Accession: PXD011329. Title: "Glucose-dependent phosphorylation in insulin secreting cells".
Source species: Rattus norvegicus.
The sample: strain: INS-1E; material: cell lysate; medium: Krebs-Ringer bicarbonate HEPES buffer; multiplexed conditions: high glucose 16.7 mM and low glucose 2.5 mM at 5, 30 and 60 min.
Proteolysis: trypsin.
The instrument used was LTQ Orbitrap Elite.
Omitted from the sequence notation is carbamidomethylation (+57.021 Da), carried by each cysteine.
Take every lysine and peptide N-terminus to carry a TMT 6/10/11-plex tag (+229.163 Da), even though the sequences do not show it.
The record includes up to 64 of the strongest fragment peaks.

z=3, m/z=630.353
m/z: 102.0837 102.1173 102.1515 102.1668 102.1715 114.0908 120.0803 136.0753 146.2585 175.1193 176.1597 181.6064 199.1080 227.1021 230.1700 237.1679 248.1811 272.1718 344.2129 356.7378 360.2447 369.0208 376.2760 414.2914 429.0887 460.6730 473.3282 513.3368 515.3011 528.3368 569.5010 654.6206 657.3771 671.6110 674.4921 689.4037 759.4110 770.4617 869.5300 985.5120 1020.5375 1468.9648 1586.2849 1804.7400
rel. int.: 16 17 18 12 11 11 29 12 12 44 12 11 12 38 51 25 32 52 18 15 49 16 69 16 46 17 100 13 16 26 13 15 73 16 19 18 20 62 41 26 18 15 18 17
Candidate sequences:
  LAQDLVMEATDPK [high, 99%]
Modifications: only the fixed ones; Molecular formula: C77[13C]8H143N17[15N]2O26S; Explained intensity: 38%; Cleavages seen: 7 of 12
Identified fragments: y2 = 473.3282, b4 = 657.3771, y1 = 376.2760, b5 = 770.4617, cleaved tag = 230.1700, b6 = 869.5300, y2++ = 237.1679, y4 = 689.4037, b2 = 414.2914